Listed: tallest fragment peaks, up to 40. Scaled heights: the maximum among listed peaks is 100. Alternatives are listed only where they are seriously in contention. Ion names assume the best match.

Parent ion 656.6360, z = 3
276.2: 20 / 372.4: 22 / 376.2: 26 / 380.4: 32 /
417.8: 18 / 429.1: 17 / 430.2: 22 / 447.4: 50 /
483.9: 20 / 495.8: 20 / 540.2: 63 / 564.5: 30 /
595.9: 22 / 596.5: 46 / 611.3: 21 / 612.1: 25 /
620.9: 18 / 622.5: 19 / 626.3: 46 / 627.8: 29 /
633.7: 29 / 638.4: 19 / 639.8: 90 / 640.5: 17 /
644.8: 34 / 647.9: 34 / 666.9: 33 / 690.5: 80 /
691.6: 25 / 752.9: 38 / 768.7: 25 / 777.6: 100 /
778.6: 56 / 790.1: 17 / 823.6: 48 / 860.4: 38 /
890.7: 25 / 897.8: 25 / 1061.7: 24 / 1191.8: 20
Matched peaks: y2 at 276.2 | y3-NH3 at 372.4 | b9++ at 540.2 | y9++ at 595.9 | y12++ at 768.7 | y6 at 777.6 | y7 at 890.7 | b15++ at 897.8 | b10 at 1191.8
Best match: SC[Carbamidomethyl]GKSEEYHILC[Carbamidomethyl]DITR - very high, 99%
Modified residues: carbamidomethylation on C2 and carbamidomethylation on C12 | Molecular formula: C81H130N24O29S2 | Calculated mass: 1966.8877 Da | Error: -0.8 ppm | Bond coverage: 6 of 15 | Neutral mass: 1966.886 Da

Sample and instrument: Organism of origin: Canis lupus familiaris. Recorded for this sample: treatment: GST-galectin 8 pull-down; extract: apical biotinylation and two-step affinity purification. The digestion used trypsin. The mass spectrometer used was LTQ Orbitrap Elite, with CID as the fragmentation method. Fragments were measured at unit resolution, so match them within 0.5 m/z.